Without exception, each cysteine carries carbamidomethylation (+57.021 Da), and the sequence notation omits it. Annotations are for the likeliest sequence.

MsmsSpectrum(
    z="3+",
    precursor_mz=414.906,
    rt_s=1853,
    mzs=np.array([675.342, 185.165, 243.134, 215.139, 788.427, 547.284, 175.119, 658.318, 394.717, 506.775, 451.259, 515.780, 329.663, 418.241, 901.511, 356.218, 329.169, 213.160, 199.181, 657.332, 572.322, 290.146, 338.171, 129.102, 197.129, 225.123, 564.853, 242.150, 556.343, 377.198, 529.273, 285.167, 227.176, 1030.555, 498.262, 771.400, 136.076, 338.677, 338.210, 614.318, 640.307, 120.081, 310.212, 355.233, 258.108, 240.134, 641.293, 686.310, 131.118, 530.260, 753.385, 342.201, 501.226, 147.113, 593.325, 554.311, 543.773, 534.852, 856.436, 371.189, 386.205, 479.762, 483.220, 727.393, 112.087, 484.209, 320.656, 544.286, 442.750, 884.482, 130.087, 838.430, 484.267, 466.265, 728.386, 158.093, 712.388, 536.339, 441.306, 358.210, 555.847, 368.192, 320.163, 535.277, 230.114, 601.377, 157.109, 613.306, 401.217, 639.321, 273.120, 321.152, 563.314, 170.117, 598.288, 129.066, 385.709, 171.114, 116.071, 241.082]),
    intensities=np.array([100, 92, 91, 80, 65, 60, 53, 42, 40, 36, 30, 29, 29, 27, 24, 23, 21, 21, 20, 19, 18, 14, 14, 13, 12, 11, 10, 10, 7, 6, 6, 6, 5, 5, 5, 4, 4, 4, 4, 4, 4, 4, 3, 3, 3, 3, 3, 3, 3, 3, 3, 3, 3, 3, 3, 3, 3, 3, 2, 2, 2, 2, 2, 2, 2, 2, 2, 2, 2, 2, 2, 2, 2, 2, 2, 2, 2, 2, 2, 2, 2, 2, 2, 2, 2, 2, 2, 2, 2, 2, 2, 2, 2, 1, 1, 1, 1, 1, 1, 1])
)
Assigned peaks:
y1	175.119
y2	290.146
y3	418.241
y4	547.284
y5	675.342
y5 2+	338.171
y6	788.427
y6 2+	394.717
y7	901.511
y7 2+	451.259
y8	1030.555
y8 2+	515.780
y9 2+	572.322
b2	213.160
b3	342.201
y1-H2O	157.109
y1-NH3	158.093
y2-NH3	273.120
y3-NH3	401.217
y4-H2O	529.273
y4-NH3	530.260
y5-H2O	657.332
y5-NH3	658.318
y5-H2O 2+	329.169
y5-NH3 2+	329.663
y6-NH3	771.400
y6-H2O 2+	385.709
y6-NH3 2+	386.205
y7-NH3	884.482
y7-NH3 2+	442.750
y8-H2O 2+	506.775
y9-H2O 2+	563.314
a2	185.165
int LI-CO	199.181
int LE-CO	215.139
int LE-H2O	225.123
int LI	227.176
int QE-CO	230.114
int IQ	242.150
int LE	243.134
int QE	258.108
int LEL-H2O	338.210
int LIQ	355.233
int LEL	356.218
int IQE	371.189
imm. R-NH3	112.087
Top hit: VLELIQEKDR - confident, 99%
Modified residues: none
Calculated monoisotopic mass: 1241.6980 Da

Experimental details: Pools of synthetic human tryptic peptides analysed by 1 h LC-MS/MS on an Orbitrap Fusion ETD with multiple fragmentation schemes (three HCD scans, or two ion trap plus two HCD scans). Sample conditions: run type: standard. Acquired with HCD fragmentation. No biological sample was used; the peptides were synthesised.